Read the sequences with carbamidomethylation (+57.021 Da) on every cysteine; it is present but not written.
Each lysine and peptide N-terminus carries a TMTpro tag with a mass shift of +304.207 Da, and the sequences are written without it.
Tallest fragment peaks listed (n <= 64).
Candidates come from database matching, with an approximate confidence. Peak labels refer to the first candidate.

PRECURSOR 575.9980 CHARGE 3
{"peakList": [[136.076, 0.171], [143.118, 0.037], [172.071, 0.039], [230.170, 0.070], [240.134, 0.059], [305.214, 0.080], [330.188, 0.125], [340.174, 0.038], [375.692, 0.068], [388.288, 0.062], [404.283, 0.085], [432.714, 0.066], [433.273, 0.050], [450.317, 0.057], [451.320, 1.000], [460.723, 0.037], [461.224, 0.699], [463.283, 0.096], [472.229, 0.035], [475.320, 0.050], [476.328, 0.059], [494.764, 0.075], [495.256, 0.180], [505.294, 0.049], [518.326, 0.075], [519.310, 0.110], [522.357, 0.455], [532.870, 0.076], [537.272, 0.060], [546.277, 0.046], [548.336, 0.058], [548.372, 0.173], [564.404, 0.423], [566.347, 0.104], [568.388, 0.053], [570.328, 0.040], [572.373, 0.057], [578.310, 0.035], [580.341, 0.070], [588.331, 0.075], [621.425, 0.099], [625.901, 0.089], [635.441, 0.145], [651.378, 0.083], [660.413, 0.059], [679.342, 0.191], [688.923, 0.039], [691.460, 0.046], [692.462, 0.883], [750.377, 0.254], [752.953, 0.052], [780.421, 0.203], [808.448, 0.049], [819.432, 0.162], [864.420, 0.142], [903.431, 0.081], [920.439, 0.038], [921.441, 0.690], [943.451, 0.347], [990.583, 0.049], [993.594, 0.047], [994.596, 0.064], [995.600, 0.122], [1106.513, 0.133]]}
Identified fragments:
y1: 451.320
y4: 692.462
b6: 921.441
y2: 564.404
b4: 750.377
b3: 679.342
y3: 635.441
b5: 864.420
b2: 519.310
b1: 404.283
b6-H2O: 903.431
intact tag: 305.214
precursor-NH3^3: 570.328
NG internal: 172.071
Likeliest peptide: VDCANGIGALK - near certain
Mods: only the fixed ones
Chemical formula: C62[13C]14H130N16[15N]4O22S
Calculated monoisotopic mass: 1724.9740 Da
Share of listed intensity explained: 45%
Source protein: Phosphoacetylglucosamine mutase (PGM3, O95394)
Residues: 210-220
Measured neutral mass: 1724.972 Da
Order not fixed by the main ion series: none

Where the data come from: Derived from Homo sapiens. Proteins were cut into peptides with trypsin. Which instrument and fragmentation? Orbitrap Fusion Lumos and HCD.